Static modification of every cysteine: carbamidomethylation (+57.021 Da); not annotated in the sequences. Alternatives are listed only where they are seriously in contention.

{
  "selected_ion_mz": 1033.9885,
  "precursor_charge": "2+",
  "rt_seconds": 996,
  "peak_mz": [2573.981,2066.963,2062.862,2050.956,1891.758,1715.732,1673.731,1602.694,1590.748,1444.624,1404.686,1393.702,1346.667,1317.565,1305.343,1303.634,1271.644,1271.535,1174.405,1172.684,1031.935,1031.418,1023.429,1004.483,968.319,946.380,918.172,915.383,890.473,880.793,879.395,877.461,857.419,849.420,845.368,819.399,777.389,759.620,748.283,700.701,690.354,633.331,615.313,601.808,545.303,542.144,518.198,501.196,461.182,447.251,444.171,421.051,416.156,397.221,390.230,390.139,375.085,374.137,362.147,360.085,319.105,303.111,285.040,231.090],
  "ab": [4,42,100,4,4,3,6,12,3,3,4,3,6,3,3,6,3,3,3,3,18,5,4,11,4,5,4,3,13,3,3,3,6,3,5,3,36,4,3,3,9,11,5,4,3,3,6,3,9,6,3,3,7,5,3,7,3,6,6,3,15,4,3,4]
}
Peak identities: 615.313 y5 | 857.419 y7 +QN | 1004.483 y8 +F | 1303.634 y11 +DAI | 1404.686 y12 +T | 1590.748 y14 +DA | 2066.963 precursor
Candidate sequences:
- LAEYDATDAIFQNPQSQR (prob. 90%)
Mods: none
Chemical formula: C89H135N25O32
Precursor mass error: -3.9 ppm
Share of listed intensity explained: 16%
Backbone bonds with an ion: 6 of 17

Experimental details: This sample is of Halobacterium salinarum NRC-1 origin. Sample details: strain: NRC-1; material: cell envelope extract; extract: cell envelope proteins, tryptic digest. Cleavage enzyme: trypsin. These spectra were measured on maXis.